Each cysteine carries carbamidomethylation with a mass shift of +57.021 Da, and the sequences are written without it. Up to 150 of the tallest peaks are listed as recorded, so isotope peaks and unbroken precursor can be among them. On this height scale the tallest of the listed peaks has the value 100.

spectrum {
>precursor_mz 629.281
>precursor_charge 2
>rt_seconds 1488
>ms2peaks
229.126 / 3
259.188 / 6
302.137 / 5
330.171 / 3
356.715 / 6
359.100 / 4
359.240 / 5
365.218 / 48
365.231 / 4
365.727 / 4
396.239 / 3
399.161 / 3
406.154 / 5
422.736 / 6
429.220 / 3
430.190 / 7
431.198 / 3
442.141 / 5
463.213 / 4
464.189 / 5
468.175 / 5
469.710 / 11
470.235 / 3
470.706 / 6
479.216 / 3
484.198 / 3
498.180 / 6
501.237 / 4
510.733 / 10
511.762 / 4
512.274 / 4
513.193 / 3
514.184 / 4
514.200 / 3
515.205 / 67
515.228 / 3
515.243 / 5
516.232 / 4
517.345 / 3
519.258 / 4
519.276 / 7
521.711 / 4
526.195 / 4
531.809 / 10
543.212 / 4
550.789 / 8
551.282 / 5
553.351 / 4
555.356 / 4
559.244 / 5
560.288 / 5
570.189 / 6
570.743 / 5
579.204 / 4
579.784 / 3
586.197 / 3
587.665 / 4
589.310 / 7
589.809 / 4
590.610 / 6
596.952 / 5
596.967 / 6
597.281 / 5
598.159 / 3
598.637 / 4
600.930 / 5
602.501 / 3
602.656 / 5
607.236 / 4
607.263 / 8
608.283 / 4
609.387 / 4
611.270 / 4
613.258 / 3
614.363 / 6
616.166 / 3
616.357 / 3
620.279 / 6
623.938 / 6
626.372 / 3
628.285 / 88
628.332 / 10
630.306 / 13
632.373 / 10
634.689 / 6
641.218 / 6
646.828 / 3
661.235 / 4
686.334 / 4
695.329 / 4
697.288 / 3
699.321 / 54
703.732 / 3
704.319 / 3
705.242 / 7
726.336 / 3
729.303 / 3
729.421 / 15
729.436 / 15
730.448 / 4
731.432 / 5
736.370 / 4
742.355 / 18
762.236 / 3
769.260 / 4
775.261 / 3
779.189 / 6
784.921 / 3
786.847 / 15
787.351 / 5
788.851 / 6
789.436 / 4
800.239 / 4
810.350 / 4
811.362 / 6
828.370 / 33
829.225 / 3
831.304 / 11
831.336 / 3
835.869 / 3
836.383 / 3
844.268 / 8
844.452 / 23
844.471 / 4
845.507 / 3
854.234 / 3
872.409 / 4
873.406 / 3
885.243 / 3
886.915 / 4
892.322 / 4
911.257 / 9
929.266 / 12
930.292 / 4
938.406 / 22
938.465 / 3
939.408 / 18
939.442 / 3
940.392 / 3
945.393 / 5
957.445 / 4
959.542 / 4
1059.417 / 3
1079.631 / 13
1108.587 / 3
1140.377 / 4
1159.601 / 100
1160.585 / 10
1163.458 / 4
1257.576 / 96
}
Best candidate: SDVQEAIPY(+79.97)R (good)
Matched intensity: 20% | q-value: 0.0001 | Protein: NEDD4-binding protein 2 (N4BP2, Q86UW6) | Measured neutral mass: 1256.547 Da
Ion assignments: 302.137 (b3), 430.190 (b4), 469.710 (y7-H2O 2+), 498.180 (y3-NH3), 515.205 (y3), 559.244 (b5), 611.270 (y4-NH3), 613.258 (b6-NH3), 620.279 (prec-H2O 2+), 699.321 (y5), 726.336 (b7-NH3), 810.350 (y6-H2O), 828.370 (y6), 938.406 (y7-H2O), 939.408 (y7-H2O 13C)

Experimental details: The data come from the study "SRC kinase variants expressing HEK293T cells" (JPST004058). The sample derives from Homo sapiens. Recorded for this sample: strain: HEK293T; material: cell lysate; extract: TiO2 phosphopeptide enrichment. Proteolysis was carried out with trypsin.